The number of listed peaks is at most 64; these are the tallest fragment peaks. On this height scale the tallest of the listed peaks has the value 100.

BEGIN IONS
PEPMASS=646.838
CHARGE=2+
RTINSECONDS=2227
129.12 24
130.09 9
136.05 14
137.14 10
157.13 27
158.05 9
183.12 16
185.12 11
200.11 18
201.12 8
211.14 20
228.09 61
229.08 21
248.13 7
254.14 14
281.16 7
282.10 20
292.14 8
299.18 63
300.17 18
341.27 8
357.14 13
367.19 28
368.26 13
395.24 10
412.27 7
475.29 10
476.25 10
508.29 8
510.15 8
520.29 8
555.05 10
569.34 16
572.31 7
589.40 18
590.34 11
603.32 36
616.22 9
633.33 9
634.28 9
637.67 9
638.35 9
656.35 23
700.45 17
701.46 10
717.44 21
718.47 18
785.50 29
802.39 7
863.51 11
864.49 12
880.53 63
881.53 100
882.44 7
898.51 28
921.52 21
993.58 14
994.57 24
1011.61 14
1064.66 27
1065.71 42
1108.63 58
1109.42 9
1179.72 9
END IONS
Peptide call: SPPLLESPDATR(+10) (high)
PTMs: a heavy SILAC label on R12
Share of listed intensity explained: 37%
Backbone bonds with an ion: 8 of 11
Protein match: Sorting nexin-17 (SNX17, Q15036)
Location: 415-426
Neutral mass: 1291.661 Da
Residues the ladder does not order: P8-D9, A10-R12
Assigned peaks: 157.13 [a_2] | 185.12 [b_2 or y_1] | 254.14 [a_3] | 282.10 [b_3] | 357.14 [y_3] | 367.19 [a_4] | 395.24 [b_4] | 508.29 [b_5] | 555.05 [y_10²⁺] | 569.34 [y_5] | 603.32 [y_11²⁺] | 656.35 [y_6] | 785.50 [y_7] | 880.53 [y_8-H2O] | 898.51 [y_8] | 993.58 [y_9-H2O] | 994.57 [y_9-NH3] | 1011.61 [y_9] | 1108.63 [y_10]

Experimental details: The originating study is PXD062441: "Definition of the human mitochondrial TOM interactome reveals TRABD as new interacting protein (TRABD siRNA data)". organism=Homo sapiens. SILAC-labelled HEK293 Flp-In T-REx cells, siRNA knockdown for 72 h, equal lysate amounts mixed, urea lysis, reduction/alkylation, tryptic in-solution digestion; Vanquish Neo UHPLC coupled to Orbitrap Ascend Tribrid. Recorded for this sample: strain: HEK293 Flp-In T-REx; material: whole cell lysate; medium: SILAC DMEM high glucose with 10% dialyzed FBS; time: 72 h after siRNA transfection; silac mix: TRABD siRNA versus non-targeting siRNA. The peptides result from digestion with trypsin. Instrument used: Orbitrap Ascend. Fragmentation used: HCD. The fragment scans are low resolution (about ±0.5 m/z).